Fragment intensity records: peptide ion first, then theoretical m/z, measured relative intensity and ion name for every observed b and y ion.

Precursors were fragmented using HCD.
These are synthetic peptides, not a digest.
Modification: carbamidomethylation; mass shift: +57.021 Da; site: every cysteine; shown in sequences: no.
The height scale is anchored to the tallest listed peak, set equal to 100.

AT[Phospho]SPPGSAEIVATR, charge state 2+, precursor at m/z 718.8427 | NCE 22
peak 175.119 2 = y1
peak 276.167 2 = y2
peak 347.204 6 = y3
peak 446.272 4 = y4
peak 500.775 2 = y10²⁺
peak 549.301 100 = y11²⁺
peak 559.356 2 = y5
peak 592.817 15 = y12²⁺
peak 688.399 2 = y6
peak 759.436 5 = y7
peak 846.468 2 = y8
peak 903.489 2 = y9
peak 991.413 1 = b10
peak 1000.542 16 = y10
peak 1097.595 7 = y11

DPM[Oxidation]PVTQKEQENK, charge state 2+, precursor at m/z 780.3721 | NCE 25
peak 261.156 4 = y2
peak 360.122 4 = b3
peak 518.257 1 = y4
peak 556.244 2 = b5
peak 600.815 5 = y10²⁺
peak 647.299 2 = y5
peak 674.332 14 = y11²⁺
peak 722.859 100 = y12²⁺
peak 775.394 2 = y6
peak 903.453 1 = y7
peak 1004.501 4 = y8
peak 1200.622 15 = y10
peak 1299.589 2 = b11

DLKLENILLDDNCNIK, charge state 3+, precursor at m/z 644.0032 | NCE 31
peak 147.113 20 = y1
peak 229.118 8 = b2
peak 260.197 5 = y2
peak 357.213 3 = b3
peak 374.240 8 = y3
peak 413.737 6 = b7²⁺
peak 470.279 3 = b8²⁺
peak 496.229 6 = y8²⁺
peak 534.270 9 = y4
peak 552.771 2 = y9²⁺
peak 648.313 18 = y5
peak 713.383 65 = b6
peak 763.340 27 = y6
peak 826.467 94 = b7
peak 878.367 96 = y7
peak 939.551 22 = b8
peak 991.451 100 = y8
peak 1104.535 16 = y9

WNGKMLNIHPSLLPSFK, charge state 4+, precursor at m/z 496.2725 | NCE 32
peak 147.113 29 = y1
peak 239.637 21 = y4²⁺
peak 294.181 28 = y2
peak 301.130 5 = b2
peak 381.213 16 = y3
peak 444.763 40 = y8²⁺
peak 478.266 100 = y4
peak 513.293 9 = y9²⁺
peak 542.313 3 = y14³⁺
peak 547.782 5 = b9²⁺
peak 561.320 8 = y15³⁺
peak 591.350 10 = y5
peak 599.334 23 = y16³⁺
peak 626.856 10 = y11²⁺
peak 639.824 8 = b11²⁺
peak 683.398 17 = y12²⁺
peak 696.366 7 = b12²⁺
peak 704.434 15 = y6
peak 748.918 20 = y13²⁺
peak 791.466 20 = y7
peak 888.519 48 = y8
peak 1025.578 6 = y9
peak 1094.556 2 = b9

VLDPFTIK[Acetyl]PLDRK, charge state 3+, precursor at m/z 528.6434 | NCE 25
peak 213.160 15 = b2
peak 303.214 2 = y2
peak 314.692 1 = y5²⁺
peak 328.187 10 = b3
peak 399.745 1 = y6²⁺
peak 506.811 4 = y8²⁺
peak 580.345 5 = y9²⁺
peak 628.378 13 = y5
peak 628.872 79 = y10²⁺
peak 686.385 100 = y11²⁺
peak 742.927 23 = y12²⁺
peak 798.483 5 = y6
peak 911.567 2 = y7
peak 1012.615 3 = y8